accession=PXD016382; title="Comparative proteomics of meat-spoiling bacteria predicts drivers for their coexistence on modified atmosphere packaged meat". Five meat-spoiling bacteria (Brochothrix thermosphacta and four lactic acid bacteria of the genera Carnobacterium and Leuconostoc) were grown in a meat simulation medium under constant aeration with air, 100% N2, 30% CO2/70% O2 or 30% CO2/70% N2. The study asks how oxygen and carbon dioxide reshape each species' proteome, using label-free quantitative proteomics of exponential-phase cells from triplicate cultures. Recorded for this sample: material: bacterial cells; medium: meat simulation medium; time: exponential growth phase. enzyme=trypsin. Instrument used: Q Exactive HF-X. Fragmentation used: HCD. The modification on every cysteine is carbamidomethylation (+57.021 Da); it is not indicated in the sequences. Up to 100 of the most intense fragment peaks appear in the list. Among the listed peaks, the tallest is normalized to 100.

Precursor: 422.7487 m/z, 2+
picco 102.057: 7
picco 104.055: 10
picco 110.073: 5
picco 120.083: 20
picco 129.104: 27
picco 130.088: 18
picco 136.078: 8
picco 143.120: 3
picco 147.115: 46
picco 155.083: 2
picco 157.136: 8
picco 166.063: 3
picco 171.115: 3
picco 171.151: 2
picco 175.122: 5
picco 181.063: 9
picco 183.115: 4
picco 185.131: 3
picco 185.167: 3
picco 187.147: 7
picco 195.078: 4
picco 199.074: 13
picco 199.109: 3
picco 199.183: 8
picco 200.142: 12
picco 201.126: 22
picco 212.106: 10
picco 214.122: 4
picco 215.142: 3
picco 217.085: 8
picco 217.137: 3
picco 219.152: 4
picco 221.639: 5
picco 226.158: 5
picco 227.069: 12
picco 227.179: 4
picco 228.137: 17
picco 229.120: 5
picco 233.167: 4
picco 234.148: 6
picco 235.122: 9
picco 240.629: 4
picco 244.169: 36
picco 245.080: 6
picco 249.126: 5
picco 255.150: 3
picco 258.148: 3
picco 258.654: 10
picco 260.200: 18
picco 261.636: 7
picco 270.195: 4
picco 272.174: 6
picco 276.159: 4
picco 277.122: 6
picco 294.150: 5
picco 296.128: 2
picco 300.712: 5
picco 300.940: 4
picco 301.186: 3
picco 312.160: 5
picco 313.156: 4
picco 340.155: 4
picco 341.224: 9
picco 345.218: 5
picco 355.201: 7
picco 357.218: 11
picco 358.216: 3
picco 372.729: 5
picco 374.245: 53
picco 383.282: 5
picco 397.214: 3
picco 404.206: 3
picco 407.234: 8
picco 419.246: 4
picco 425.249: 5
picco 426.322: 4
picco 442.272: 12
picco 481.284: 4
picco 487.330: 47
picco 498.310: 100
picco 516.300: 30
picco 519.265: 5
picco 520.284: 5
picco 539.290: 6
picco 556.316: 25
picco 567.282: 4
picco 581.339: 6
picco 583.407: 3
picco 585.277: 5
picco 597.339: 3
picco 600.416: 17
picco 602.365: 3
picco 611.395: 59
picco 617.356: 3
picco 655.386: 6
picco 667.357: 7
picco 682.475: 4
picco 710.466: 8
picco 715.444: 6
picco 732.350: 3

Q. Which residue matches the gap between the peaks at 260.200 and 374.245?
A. The difference is 114.045, which corresponds to asparagine (N), residue mass 114.043.

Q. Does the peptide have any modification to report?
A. No reportable modification.

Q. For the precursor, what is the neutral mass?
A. 843.483 Da, i.e. (m/z − 1.00728) × 2.

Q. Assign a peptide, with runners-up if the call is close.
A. EDLINIK, probability 0.99

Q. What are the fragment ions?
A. 102.057 a1, 129.104 y1-H2O, 130.088 y1-NH3, 147.115 y1, 217.085 a2, 227.069 b2-H2O, 244.169 y4 2+, 245.080 b2, 260.200 y2, 300.712 y5 2+, 340.155 b3-H2O, 341.224 LIN internal, 357.218 y3-NH3, 374.245 y3, 487.330 y4, 567.282 b5-H2O, 600.416 y5, 715.444 y6
Another precursor seems to contribute: RLIDIVNPTPK/3 at m/z 422.60, with 270.195 b2, 345.218 y3, 383.282 b3, 442.272 y4, 498.310 b4, 556.316 y5, 611.395 b5, 655.386 y6, 710.466 b6